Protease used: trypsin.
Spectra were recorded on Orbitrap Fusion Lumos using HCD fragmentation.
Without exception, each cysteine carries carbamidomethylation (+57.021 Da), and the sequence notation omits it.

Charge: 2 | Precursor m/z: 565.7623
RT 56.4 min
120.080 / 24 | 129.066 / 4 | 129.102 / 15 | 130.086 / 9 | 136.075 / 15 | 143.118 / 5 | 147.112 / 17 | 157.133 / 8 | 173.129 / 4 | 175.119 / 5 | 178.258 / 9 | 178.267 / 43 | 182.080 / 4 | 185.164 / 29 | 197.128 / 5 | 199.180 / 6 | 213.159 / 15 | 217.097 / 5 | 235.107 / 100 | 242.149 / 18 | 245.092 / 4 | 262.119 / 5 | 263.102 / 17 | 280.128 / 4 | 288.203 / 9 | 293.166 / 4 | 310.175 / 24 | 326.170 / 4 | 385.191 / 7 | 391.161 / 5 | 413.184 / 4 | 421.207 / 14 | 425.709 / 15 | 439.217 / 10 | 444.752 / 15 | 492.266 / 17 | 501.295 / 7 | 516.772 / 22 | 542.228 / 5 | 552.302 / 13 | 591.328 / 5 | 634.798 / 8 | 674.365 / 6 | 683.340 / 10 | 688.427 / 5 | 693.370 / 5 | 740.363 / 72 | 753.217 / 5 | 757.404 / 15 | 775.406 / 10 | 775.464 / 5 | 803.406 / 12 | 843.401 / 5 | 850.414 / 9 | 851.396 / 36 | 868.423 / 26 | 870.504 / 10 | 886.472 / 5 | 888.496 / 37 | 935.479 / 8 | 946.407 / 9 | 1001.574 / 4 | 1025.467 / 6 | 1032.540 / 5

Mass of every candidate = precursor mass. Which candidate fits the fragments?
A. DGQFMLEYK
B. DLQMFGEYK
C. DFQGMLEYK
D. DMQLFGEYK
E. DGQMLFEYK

Candidate C, DFQGMLEYK. How many b and y ions does each candidate match? 5 for A, 3 for B, 9 for C, 3 for D and 3 for E.

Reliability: firm, 99%
Labelled peaks: 120.080 = imm(F), 129.102 = y1-H2O, 130.086 = y1-NH3, 136.075 = imm(Y), 147.112 = y1, 235.107 = a2, 245.092 = b2-H2O, 263.102 = b2, 310.175 = y2, 391.161 = b3, 421.207 = y3-H2O, 425.709 = y7-H2O^2, 439.217 = y3, 552.302 = y4, 683.340 = y5, 740.363 = y6, 850.414 = y7-H2O, 851.396 = y7-NH3, 868.423 = y7